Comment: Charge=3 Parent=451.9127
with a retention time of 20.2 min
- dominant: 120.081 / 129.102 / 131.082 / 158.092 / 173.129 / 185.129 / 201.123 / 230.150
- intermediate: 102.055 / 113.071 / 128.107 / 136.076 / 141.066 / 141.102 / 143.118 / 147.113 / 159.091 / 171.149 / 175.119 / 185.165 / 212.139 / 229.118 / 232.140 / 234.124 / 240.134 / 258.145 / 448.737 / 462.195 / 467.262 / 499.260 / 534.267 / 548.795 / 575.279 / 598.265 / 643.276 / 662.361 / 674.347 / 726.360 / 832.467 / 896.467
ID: (cam)-TVVTGIEM(ox)FRK
Probability: 65%
Also possible: none
Measured neutral mass: 1352.716 Da
Assignments: {"102.06": "immonium E", "120.08": "immonium F", "129.10": "y1-H2O+", "131.08": "a1+", "147.11": "y1+", "230.15": "a2+", "240.13": "b2-H2O+", "258.15": "b2+", "448.74": "y7++", "467.26": "y8-CH4SO++", "499.26": "y8++", "548.80": "y9++", "662.36": "y5-CH4SO+", "726.36": "y5+", "832.47": "y7-CH4SO+", "896.47": "y7+"}

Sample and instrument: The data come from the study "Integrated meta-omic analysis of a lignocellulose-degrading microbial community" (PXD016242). The proteins underwent trypsin digestion. The mass spectrometer used was Q Exactive, with HCD as the fragmentation method.